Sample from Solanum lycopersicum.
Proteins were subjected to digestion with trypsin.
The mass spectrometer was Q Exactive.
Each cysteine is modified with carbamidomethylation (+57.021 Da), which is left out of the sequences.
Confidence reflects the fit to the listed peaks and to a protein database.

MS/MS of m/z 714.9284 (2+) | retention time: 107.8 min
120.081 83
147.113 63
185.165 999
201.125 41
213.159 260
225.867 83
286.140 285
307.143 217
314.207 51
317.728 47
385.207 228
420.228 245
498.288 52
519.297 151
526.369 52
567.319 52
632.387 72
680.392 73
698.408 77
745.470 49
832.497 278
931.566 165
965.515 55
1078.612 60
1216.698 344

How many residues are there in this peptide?
It contains 13 residues.

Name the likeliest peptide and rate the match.
VIGDLVSLLVLCK
How sure: 99%

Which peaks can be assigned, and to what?
y1 147.113, y2 307.143, y3 420.228, y4 519.297, y6 745.470, y7 832.497, y8 931.566, y11 1216.698, b2 213.159, b4 385.207, b5 498.288, a2 185.165, internal-SL 201.125, internal-IGD 286.140, internal-SLL 314.207

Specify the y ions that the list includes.
y1, y2, y3, y4, y6, y7, y8 and y11.

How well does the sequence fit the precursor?
Computed m/z 714.9284, giving +0.1 ppm error.

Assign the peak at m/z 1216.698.
The peak at m/z 1216.698 is y11: the last 11 residues (GDLVSLLVLCK), charge 1+.